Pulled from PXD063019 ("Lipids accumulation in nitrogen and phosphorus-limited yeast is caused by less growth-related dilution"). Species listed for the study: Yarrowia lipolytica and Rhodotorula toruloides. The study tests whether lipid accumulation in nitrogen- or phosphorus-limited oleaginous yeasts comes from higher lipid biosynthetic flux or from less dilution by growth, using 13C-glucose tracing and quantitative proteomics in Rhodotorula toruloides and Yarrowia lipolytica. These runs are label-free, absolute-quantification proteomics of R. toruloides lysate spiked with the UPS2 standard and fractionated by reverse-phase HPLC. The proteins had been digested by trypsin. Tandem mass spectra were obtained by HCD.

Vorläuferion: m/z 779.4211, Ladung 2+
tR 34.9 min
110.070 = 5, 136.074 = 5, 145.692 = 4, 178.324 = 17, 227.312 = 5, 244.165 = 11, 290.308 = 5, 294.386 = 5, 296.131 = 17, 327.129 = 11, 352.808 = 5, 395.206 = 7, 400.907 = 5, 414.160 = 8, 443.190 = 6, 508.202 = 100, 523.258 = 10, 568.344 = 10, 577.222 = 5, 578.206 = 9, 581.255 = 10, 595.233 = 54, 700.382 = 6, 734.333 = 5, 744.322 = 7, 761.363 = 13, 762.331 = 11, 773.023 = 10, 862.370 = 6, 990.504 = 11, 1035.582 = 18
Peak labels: 244.165 (y2), 568.344 (y5), 1035.582 (y10), 700.382 (y13^2+), 296.131 (b3), 395.206 (b4), 523.258 (b5), 990.504 (b10), 110.070 (imm. H)
Hits: {"SAHVQPEAAVPVQPK": "probable"}
Mods: none | Precursor mass error: -2.2 ppm | Explained intensity: 24% | Bonds covered: 6 of 14 | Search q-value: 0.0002 | Measured neutral mass: 1556.828 Da | Order not shown by the fragments: S1-A2, P6-V10, P11-Q13, P14-K15